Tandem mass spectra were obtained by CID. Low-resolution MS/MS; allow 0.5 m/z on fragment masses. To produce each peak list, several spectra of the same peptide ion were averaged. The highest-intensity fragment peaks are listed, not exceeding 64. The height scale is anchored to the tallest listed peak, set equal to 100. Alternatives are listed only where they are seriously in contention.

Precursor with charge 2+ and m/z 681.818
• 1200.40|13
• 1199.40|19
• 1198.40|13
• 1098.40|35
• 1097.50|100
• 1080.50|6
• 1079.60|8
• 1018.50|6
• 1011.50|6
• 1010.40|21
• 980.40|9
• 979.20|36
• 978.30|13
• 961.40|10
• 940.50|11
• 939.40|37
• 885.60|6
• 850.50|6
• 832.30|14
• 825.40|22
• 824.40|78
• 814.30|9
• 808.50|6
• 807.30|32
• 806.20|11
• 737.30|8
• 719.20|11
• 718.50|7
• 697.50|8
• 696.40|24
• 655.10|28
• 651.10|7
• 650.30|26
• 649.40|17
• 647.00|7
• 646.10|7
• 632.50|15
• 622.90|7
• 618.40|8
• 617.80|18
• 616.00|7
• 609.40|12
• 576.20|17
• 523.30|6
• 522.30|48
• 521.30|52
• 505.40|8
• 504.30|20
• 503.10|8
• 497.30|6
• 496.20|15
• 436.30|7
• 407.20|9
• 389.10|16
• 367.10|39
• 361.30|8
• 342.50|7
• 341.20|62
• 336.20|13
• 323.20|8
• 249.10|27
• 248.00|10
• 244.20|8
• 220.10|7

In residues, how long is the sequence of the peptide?
It contains 12 residues.

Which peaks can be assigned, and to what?
367.10 (y3) | 496.20 (y4) | 609.40 (y5) | 696.40 (y6) | 824.40 (y7) | 939.40 (y8) | 1010.40 (y9) | 1097.50 (y10) | 617.80 (y11²⁺) | 1079.60 (y10-H2O) | 248.00 (b2-H2O) | 249.10 (b2-NH3) | 336.20 (b3-NH3) | 407.20 (b4-NH3) | 521.30 (b5-H2O) | 650.30 (b6-NH3) | 737.30 (b7-NH3) | 978.30 (b9-H2O) | 1198.40 (b11-H2O) | 1199.40 (b11-NH3) | 497.30 (y4 13C) | 697.50 (y6 13C) | 825.40 (y7 13C) | 940.50 (y8 13C) | 1011.50 (y9 13C) | 1098.40 (y10 13C) | 1200.40 (b11-NH3 13C)

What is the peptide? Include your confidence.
{"QHSADQSLEGYK": "99%"}

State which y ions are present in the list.
y3, y4, y5, y6, y7, y8, y9, y10 and y11.

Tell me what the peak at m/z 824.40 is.
Identity of m/z 824.40: y7 - the last 7 residues (QSLEGYK), charge 1+.

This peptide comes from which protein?
Checkpoint signal transducer rad24 (rad24, P42656), residues 144 to 155.

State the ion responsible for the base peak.
That peak, m/z 1097.50, is y10: the last 10 residues (SADQSLEGYK), charge 1+.